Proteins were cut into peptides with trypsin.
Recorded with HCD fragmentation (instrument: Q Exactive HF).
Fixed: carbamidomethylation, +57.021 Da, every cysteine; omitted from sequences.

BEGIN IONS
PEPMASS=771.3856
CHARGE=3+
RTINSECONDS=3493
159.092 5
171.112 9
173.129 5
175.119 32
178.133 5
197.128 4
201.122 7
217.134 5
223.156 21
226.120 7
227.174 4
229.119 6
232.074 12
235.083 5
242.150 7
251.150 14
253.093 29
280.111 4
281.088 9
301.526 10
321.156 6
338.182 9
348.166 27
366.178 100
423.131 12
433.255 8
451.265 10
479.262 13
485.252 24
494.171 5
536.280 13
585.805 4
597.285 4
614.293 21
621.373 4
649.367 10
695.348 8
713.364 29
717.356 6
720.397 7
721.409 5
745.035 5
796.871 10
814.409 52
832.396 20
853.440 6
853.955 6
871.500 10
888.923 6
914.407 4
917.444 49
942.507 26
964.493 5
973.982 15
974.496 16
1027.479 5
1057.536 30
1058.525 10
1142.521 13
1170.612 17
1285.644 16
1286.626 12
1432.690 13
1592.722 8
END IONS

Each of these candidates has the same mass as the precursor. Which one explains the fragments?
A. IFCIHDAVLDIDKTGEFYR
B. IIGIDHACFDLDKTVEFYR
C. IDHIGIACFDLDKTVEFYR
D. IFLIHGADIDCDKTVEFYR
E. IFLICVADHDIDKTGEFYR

IDHIGIACFDLDKTVEFYR, labeled C. Match counts for b and y ions: 4 for A, 19 for B, 25 for C, 8 for D and 4 for E.

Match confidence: 99%
Peak annotations: 171.112 int. IG, 175.119 y1, 201.122 a2, 223.156 int. HI-CO, 229.119 b2, 232.074 int. AC, 242.150 int. GIA, 251.150 int. HI, 253.093 int. DH, 321.156 y2-NH3, 338.182 y2, 348.166 b3-H2O, 366.178 b3, 423.131 int. CFD, 451.265 a4, 479.262 b4, 485.252 y3, 494.171 int. ACFD, 536.280 b5, 585.805 y9^2, 614.293 y4, 621.373 a6, 649.367 b6, 695.348 y5-H2O, 713.364 y5, 720.397 b7, 796.871 y12^2, 814.409 y6, 832.396 y13^2, 888.923 y14^2, 917.444 y15^2, 942.507 y7, 973.982 y16^2, 1057.536 y8, 1142.521 b10, 1170.612 y9, 1285.644 y10, 1432.690 y11, 1592.722 y12